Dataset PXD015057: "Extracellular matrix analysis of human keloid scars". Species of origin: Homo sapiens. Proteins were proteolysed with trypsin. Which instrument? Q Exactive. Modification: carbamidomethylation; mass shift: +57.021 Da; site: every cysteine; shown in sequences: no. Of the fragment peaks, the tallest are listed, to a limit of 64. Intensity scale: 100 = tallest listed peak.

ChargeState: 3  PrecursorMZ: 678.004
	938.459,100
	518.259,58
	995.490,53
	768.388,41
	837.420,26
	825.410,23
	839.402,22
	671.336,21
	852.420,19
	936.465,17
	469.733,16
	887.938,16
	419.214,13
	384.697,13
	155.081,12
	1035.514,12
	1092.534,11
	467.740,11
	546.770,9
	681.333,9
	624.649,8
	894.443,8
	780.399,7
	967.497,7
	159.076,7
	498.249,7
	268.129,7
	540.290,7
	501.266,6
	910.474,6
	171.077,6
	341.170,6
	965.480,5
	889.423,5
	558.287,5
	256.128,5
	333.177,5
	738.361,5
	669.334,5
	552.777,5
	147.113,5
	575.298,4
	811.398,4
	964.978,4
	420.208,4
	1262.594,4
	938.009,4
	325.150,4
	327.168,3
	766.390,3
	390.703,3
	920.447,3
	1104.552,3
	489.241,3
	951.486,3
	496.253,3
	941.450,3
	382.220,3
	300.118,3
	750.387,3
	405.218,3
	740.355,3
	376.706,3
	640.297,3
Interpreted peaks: no assignments
Suggested sequence: no confident match
Neutral mass: 2030.990 Da